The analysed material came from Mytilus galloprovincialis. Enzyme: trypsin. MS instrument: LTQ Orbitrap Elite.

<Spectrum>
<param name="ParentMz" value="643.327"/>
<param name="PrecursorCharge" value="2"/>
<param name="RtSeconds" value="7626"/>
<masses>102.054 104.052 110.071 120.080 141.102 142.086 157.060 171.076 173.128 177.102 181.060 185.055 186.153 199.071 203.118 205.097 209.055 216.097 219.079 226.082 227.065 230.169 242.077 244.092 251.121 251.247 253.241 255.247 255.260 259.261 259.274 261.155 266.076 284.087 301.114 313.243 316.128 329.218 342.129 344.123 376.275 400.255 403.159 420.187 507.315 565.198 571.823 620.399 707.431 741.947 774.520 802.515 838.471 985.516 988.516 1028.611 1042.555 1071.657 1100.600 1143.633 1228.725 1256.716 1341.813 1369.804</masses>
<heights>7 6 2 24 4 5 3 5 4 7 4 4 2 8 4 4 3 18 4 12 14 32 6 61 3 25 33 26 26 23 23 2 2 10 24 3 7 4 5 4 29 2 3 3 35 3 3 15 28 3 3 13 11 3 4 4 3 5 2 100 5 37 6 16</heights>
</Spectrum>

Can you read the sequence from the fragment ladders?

Since the precursor at m/z 643.327 has charge 2+, its neutral mass is 1284.639 Da.

Beginning at water plus a proton (19.018), read the y ions from the C-terminus:
y1 376.275: +357.257 = K(+229.16)
y2 507.315: +131.040 = M
y3 620.399: +113.084 = L/I
y4 707.431: +87.032 = S
y5 838.471: +131.040 = M
y7 1042.555: +204.084 = a gap (could be F + G, in either order)
From the last y ion up to MH+: 243.09 = a gap (could be D + Q, or E + N, or G + W, in either order)

Start at 1.007 (a proton) and follow the b series from the N-terminus:
b2 244.092: +243.085 = a gap (could be D + Q, or E + N, or G + W, in either order)
b3 301.114: +57.022 = G

From b 301.114, y 838.471 and the neutral mass: 147.07 = F

So far the sequence reads (243.085 Da)GFMSLMK[TMT6plex], with masses in place of the unread parts. L stands for leucine or isoleucine, which have the same mass.

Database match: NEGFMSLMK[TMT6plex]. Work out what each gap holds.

243.085 = NE (calculated 243.086)
Its calculated mass is 1284.641 Da, and the precursor gives 1284.639.

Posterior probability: 0.99
Explained peaks: 102.054 imm(E), 104.052 imm(M), 120.080 imm(F), 216.097 a2+, 226.082 b2-H2O+, 227.065 b2-NH3+, 230.169 cleaved tag, 244.092 b2+, 284.087 b3-NH3+, 301.114 b3+, 376.275 y1+, 507.315 y2+, 620.399 y3+, 707.431 y4+, 838.471 y5+, 1042.555 y7+